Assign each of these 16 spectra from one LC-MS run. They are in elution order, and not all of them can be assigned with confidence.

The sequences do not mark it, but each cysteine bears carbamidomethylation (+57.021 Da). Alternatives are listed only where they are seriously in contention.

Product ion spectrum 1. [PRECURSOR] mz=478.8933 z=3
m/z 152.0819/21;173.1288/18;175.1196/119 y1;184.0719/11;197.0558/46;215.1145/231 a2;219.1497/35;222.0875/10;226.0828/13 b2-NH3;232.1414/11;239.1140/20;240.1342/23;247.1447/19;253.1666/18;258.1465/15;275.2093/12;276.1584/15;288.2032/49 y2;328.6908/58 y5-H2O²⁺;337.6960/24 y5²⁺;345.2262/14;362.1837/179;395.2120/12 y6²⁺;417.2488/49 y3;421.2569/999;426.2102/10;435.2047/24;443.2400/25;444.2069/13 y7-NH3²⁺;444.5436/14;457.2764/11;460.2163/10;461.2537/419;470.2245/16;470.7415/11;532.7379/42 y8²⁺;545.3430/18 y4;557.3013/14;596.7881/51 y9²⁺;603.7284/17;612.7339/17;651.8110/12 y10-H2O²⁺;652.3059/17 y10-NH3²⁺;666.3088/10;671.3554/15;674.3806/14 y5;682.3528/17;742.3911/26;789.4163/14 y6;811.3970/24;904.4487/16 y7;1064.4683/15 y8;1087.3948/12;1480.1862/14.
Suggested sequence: NQKCDDEKELR [99%]
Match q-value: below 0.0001
Precursor neutral mass: 1433.658 Da

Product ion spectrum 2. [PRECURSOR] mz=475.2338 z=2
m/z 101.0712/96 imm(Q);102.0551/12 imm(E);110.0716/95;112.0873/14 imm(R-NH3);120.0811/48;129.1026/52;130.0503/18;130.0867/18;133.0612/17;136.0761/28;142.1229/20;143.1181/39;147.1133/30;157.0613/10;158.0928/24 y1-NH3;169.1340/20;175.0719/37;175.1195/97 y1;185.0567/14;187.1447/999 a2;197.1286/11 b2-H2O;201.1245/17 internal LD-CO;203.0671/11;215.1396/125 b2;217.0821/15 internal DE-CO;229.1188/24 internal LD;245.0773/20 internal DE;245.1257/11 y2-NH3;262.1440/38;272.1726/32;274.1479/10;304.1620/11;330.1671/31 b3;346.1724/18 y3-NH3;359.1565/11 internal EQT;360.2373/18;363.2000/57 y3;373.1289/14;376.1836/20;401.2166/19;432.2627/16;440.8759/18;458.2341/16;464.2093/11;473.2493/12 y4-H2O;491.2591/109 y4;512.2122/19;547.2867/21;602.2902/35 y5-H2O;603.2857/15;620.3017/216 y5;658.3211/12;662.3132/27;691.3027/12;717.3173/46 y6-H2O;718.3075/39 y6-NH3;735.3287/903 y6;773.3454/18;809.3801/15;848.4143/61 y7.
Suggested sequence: TLDEQTSR [99%]
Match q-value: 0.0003
Precursor neutral mass: 948.453 Da

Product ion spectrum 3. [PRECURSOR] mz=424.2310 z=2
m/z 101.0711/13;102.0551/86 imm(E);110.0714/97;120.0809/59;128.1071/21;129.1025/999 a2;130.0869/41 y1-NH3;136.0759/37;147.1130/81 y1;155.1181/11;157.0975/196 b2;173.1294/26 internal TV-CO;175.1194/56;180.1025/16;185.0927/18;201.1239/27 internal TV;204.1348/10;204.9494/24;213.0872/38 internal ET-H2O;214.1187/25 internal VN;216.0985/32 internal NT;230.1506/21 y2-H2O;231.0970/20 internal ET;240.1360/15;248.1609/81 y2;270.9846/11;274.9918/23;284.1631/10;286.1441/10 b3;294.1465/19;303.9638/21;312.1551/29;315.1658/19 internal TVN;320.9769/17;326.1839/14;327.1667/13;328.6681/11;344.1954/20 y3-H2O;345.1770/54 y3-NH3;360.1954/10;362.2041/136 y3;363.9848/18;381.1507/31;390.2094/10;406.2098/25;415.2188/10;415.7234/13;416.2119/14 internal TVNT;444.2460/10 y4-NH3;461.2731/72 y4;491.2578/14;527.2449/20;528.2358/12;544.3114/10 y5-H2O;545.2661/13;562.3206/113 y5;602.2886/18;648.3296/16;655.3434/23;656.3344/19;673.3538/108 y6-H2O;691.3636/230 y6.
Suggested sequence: GVETVNTK [95%]
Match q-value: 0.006
Precursor neutral mass: 846.447 Da

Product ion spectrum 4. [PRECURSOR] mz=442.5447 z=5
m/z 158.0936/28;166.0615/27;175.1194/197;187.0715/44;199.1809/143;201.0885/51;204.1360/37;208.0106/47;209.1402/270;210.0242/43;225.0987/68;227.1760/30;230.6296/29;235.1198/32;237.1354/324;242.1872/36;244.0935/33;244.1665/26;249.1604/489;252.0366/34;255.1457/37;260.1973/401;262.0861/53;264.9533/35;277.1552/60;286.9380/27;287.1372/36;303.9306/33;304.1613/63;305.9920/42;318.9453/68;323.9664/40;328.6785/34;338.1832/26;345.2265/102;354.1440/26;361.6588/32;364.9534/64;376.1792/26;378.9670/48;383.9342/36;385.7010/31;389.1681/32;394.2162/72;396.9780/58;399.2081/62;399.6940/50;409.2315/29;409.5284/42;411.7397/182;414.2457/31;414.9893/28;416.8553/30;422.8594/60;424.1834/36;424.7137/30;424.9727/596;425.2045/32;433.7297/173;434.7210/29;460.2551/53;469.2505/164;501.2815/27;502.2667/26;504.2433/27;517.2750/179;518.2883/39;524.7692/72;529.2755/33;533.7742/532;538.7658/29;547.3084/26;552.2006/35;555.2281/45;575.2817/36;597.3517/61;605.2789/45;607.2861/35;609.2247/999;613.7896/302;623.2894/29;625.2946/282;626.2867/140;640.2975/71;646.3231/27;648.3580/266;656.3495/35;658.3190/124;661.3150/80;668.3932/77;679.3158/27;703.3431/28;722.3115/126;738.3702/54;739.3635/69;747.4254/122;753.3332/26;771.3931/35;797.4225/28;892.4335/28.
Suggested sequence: unidentified
Precursor neutral mass: 2207.687 Da

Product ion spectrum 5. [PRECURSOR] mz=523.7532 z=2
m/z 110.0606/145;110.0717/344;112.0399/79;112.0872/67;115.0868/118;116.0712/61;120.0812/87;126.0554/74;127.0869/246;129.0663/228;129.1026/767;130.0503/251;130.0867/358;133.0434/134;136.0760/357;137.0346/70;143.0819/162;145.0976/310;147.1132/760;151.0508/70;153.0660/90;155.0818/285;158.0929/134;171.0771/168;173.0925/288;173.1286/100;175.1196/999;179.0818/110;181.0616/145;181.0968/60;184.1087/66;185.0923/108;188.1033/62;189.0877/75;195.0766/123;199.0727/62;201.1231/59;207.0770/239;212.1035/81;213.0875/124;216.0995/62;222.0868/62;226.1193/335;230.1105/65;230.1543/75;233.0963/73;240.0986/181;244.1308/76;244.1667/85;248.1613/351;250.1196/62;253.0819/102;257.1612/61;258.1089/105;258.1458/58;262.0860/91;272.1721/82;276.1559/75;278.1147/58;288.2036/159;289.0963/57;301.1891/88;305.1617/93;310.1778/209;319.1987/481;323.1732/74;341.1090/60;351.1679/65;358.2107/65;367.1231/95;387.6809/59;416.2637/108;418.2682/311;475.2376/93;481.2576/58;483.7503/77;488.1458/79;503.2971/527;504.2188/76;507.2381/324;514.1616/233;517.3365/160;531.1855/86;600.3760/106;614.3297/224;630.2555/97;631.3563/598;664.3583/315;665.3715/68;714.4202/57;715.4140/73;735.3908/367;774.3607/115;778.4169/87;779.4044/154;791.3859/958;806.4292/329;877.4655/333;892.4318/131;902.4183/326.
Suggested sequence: unidentified
Precursor neutral mass: 1045.492 Da

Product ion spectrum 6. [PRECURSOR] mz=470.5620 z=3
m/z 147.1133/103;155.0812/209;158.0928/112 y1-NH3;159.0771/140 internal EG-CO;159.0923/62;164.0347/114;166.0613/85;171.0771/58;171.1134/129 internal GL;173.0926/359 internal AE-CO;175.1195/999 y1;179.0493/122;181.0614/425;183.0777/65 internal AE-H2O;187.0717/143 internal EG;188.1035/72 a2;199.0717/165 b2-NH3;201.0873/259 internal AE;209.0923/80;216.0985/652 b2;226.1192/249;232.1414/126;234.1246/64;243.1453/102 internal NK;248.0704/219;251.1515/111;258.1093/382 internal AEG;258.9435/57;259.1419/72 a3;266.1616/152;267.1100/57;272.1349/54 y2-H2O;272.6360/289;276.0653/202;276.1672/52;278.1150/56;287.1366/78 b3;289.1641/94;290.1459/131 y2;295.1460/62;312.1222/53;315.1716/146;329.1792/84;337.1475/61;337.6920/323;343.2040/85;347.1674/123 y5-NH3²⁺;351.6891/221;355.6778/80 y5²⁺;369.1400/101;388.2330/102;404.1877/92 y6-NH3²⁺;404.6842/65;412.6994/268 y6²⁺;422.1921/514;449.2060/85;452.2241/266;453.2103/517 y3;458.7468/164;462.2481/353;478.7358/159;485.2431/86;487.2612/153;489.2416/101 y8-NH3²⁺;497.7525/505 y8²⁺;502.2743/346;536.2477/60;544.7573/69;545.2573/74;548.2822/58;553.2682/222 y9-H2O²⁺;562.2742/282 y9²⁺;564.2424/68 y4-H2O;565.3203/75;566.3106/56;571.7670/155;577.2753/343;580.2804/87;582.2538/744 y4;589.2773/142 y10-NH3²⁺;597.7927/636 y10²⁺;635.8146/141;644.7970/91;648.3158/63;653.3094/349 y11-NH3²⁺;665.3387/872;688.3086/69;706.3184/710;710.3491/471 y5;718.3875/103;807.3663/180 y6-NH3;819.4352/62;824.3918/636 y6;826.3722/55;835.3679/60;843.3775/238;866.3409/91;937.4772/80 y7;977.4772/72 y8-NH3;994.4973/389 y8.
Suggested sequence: SQAEGLNKEYDR [99%]
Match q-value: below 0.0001
Precursor neutral mass: 1408.664 Da
Probable co-eluting peptide: HKADIHEDWTR (3+, m/z 469.90): b2 266.16, y2 276.17, b4 452.22, y3 462.25, y4 577.28, y5 706.32, y6 843.38

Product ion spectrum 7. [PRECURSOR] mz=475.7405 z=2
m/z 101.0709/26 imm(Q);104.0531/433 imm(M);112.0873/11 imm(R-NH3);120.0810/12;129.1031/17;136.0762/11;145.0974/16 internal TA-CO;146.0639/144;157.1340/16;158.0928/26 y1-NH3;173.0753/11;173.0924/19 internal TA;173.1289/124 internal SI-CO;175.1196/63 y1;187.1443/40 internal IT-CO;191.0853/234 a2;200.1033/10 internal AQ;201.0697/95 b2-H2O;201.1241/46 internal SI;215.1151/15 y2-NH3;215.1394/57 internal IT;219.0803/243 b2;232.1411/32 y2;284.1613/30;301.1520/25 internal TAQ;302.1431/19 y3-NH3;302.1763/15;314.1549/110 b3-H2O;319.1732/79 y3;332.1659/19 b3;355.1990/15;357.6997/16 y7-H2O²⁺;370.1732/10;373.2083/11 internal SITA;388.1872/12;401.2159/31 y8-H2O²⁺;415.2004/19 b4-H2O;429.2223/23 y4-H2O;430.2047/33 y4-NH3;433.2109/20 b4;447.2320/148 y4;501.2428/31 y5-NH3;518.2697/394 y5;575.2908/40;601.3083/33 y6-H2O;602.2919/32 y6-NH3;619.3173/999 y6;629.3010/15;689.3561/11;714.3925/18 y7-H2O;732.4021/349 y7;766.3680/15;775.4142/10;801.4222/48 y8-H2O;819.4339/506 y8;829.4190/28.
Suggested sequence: MSITAQSGR [99%]
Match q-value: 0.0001
Precursor neutral mass: 949.466 Da

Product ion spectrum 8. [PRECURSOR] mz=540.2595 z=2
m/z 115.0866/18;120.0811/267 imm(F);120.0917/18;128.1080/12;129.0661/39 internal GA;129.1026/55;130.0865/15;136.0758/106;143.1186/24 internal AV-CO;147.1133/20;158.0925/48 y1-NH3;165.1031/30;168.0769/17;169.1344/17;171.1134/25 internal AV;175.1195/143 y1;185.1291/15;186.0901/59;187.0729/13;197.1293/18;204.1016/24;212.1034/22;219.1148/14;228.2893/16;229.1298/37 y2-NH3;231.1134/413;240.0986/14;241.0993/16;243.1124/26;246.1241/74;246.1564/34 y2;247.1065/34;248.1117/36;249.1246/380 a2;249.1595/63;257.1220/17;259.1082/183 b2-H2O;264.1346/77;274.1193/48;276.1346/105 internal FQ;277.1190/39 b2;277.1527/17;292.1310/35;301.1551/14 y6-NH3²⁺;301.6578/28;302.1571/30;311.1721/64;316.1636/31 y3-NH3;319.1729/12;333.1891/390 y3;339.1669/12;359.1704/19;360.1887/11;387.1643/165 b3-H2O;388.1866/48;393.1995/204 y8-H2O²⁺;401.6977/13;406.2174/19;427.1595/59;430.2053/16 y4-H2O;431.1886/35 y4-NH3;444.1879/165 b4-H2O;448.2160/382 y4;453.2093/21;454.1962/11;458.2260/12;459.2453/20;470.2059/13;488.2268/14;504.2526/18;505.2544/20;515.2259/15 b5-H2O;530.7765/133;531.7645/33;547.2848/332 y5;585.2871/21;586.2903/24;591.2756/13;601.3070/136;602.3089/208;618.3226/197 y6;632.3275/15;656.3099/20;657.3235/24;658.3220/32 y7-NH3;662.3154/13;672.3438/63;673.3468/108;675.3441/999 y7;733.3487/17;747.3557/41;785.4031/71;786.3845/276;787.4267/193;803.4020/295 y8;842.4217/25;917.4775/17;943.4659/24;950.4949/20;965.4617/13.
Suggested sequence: EFQGAVDSAR [99%]
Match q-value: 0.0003
Precursor neutral mass: 1078.504 Da
Probable co-eluting peptide: QYLAPNAGSR (2+, m/z 538.78): b2 292.13, y3 319.17, y5 504.25, y6 601.31, y7 672.34

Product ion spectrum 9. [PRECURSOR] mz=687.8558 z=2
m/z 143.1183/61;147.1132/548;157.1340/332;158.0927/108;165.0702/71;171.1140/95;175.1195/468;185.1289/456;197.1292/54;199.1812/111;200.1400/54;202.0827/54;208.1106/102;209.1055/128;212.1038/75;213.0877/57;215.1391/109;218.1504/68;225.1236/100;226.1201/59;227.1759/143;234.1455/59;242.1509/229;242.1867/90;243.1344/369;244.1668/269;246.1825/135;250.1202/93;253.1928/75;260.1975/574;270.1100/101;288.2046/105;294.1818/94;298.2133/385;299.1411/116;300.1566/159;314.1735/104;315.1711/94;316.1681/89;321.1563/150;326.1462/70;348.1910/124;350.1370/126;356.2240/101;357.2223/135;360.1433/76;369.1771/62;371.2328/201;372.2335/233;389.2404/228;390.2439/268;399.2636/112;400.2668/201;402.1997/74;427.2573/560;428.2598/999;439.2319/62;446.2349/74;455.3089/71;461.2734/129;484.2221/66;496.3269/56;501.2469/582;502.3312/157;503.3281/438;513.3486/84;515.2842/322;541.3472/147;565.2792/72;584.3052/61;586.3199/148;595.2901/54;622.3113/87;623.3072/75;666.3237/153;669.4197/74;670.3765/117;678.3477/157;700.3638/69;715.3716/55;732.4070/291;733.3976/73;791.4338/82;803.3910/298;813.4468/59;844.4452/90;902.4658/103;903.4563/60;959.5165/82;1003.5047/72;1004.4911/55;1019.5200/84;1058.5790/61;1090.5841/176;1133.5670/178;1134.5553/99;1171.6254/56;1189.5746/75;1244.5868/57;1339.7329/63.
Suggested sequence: no peptide assigned
Precursor neutral mass: 1373.697 Da

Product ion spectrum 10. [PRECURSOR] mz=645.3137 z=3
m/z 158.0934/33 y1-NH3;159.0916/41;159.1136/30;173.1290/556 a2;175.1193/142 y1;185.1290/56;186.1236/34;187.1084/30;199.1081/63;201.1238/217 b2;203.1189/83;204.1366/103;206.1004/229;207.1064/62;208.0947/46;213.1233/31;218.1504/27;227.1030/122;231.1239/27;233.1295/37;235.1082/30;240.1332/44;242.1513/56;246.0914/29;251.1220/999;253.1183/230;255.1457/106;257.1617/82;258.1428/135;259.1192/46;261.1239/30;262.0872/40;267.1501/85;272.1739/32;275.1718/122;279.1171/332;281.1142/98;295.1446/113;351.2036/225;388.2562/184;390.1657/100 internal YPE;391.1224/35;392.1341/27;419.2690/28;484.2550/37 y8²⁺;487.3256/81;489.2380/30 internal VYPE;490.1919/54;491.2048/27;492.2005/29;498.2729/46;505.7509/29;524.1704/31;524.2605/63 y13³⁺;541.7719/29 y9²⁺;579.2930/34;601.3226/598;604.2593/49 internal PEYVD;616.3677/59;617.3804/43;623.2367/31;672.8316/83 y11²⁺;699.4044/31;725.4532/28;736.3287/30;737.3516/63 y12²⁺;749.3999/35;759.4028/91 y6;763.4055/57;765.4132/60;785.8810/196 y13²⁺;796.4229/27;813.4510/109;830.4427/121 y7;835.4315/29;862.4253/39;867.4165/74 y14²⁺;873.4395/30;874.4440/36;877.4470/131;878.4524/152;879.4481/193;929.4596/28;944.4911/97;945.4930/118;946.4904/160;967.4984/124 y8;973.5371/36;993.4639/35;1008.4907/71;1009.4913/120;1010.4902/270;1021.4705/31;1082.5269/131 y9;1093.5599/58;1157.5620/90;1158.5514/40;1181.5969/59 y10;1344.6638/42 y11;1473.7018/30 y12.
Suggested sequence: TVYPEYVDHADVQLER [99%]
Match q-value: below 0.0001
Precursor neutral mass: 1932.919 Da
Probable co-eluting peptide: MFMNM[Oxidation]EVLQK (2+, m/z 643.80): y2 275.17, b2 279.12, y3 388.26, y4 487.33, y5 616.37, y6 763.41, y7 877.45, y8 1008.49

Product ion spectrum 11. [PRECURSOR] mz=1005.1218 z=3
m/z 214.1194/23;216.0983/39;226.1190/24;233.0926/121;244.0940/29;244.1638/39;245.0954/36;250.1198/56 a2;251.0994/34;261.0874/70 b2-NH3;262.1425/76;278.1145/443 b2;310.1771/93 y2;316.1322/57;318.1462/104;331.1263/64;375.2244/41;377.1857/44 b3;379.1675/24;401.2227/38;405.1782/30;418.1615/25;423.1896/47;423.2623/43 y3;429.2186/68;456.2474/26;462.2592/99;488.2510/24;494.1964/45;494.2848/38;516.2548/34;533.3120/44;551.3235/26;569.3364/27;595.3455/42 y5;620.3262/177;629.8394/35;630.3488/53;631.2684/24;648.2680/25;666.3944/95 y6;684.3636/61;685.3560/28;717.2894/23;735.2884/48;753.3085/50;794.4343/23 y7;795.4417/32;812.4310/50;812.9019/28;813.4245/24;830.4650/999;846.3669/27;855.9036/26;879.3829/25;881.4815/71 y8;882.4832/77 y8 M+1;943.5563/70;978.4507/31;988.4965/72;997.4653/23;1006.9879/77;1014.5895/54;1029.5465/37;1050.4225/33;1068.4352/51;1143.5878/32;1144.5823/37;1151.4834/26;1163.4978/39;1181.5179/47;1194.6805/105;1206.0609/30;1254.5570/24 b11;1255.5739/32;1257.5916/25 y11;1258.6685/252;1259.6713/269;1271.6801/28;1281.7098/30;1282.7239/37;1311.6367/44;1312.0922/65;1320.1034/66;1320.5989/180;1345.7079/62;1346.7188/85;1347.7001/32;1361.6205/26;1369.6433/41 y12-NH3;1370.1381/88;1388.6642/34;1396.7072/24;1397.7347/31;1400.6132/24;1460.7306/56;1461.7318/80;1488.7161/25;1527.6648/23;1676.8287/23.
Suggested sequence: YNVGGDVDRYDSGQTEDNFSQATALYK [90%]
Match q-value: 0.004
Precursor neutral mass: 3012.344 Da
Probable co-eluting peptide: ATYSQDSPM[Oxidation]AIPISASIDK (2+, m/z 1005.99): y2 262.14, y3 375.22, b4 423.19, y4 462.26, y6 620.33, b7 753.31, y8 830.47, y9 943.56, y10 1014.59, b10 1068.44, b11 1181.52, y12 1258.67, y13 1345.71, y14 1460.73

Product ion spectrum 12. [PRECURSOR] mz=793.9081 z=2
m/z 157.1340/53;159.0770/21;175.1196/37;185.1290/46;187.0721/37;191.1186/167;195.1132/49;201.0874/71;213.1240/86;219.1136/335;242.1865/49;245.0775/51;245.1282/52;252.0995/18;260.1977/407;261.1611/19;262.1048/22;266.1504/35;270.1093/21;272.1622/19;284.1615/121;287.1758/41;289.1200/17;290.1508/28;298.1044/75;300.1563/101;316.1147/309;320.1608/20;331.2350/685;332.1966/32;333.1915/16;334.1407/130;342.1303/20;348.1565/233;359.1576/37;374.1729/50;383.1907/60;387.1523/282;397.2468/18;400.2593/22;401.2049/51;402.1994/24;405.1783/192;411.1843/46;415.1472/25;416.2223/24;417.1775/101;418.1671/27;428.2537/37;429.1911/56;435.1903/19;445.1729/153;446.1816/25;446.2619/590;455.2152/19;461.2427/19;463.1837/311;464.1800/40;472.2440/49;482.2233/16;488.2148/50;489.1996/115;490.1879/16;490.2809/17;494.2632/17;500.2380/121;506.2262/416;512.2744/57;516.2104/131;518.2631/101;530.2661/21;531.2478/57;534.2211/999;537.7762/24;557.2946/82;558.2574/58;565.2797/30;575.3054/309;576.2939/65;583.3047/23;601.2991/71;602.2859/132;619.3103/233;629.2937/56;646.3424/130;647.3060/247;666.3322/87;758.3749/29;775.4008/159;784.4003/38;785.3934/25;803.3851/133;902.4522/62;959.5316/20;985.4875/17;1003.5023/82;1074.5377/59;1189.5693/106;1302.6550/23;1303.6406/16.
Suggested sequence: unidentified
Precursor neutral mass: 1585.802 Da

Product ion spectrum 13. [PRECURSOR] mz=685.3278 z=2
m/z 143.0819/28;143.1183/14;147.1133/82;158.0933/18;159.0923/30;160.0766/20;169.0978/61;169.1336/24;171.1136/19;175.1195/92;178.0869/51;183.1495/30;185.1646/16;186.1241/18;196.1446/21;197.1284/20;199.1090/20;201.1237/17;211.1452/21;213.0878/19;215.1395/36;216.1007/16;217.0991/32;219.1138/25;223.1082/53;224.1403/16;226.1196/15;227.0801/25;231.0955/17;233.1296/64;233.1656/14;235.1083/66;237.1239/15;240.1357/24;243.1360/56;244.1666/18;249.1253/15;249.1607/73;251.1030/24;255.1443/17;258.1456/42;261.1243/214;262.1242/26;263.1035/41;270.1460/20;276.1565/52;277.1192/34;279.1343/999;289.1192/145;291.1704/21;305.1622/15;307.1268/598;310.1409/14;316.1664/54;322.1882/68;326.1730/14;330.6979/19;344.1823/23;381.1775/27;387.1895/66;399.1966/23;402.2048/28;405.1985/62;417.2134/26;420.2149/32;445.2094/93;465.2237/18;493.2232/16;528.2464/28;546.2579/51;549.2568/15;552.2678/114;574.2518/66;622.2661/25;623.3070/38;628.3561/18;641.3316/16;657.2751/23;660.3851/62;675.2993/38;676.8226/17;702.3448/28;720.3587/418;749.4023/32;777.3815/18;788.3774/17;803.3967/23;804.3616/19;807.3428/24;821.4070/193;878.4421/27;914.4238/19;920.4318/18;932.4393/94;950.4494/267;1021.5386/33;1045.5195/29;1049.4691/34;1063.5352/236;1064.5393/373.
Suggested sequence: unassigned
Precursor neutral mass: 1368.641 Da

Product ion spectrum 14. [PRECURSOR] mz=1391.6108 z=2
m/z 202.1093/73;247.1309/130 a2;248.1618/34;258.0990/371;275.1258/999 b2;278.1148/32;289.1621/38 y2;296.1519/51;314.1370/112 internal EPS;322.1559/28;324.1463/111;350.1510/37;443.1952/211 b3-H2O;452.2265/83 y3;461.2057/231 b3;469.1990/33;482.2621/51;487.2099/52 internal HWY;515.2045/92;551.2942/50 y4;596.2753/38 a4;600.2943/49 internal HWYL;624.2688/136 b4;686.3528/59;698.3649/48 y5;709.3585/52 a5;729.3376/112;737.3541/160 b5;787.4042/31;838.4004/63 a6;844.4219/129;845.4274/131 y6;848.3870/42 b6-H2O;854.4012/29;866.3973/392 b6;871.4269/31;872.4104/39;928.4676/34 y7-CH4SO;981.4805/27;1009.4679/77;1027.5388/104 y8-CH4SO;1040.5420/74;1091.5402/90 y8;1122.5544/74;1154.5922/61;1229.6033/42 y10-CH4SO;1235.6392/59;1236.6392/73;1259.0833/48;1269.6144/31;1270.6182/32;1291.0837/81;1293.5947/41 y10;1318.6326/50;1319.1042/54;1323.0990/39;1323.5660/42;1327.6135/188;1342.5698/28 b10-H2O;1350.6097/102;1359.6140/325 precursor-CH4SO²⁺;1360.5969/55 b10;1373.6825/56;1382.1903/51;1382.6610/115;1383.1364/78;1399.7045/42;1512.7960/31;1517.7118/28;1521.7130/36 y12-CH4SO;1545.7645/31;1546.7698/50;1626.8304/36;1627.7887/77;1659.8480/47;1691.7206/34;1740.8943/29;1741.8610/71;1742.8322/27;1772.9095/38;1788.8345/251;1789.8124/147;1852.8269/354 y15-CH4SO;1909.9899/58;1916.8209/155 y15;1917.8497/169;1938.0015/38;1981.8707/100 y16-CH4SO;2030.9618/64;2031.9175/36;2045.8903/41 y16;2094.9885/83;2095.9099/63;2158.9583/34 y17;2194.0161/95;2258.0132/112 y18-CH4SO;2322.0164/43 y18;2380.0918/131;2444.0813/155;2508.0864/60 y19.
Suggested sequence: HHWYLEPSM[Oxidation]YESDVM[Oxidation]FFVYNR [99%]
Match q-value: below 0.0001
Precursor neutral mass: 2781.207 Da

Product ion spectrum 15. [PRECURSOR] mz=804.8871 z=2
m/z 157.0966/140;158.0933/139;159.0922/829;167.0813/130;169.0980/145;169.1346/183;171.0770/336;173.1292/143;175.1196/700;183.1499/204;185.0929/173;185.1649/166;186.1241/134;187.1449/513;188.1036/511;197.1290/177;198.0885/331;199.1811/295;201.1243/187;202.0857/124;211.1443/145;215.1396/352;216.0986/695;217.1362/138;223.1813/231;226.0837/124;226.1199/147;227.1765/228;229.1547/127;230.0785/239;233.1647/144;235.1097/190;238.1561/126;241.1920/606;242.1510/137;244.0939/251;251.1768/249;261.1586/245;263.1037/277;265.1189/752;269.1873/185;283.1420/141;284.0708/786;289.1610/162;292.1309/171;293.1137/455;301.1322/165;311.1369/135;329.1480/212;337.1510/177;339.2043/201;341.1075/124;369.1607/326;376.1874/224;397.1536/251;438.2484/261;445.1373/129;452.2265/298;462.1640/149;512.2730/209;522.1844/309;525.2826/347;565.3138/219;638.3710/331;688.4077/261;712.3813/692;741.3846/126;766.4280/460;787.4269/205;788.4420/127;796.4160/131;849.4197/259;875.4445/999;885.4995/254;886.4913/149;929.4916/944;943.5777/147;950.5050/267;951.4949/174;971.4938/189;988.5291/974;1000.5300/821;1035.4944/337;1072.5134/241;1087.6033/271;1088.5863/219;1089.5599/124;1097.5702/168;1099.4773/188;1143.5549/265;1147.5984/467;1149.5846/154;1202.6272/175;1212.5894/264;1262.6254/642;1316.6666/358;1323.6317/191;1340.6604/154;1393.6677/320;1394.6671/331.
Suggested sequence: unknown
Precursor neutral mass: 1607.760 Da

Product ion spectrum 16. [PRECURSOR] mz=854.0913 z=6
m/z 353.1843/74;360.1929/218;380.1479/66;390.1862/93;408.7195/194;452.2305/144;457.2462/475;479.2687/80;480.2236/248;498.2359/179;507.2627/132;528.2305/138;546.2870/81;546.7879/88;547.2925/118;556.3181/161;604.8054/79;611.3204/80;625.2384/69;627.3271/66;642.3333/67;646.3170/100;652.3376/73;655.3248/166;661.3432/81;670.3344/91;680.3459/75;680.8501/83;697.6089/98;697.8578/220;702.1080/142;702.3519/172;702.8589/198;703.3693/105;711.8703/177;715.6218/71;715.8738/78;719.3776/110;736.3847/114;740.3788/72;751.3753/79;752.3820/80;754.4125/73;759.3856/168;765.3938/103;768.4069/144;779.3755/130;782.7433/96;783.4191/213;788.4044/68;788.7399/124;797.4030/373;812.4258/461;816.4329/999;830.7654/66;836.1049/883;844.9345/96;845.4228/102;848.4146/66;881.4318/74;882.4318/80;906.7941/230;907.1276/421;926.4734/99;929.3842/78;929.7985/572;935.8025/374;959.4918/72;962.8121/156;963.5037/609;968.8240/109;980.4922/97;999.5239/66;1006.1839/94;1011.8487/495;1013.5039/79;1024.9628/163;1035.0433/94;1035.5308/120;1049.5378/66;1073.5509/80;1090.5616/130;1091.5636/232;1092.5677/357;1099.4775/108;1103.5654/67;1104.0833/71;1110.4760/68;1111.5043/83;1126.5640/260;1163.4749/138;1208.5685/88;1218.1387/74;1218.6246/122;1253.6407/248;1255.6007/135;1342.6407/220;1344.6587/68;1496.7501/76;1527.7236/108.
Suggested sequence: unknown
Precursor neutral mass: 5118.504 Da

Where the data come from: Source species: Bombyx mori. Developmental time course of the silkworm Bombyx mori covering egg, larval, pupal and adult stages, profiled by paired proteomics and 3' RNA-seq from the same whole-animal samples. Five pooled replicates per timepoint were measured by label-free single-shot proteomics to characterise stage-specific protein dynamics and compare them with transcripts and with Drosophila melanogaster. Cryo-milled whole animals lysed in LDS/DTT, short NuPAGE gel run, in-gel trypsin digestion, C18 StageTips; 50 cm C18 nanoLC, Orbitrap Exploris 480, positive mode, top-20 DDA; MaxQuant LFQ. Conditions of this sample: material: whole animal; time: pupa, day 3 post-pupation; stage: pupa. Enzyme used for proteolysis: trypsin. Note that the data were acquired on Orbitrap Exploris 480 with HCD fragmentation.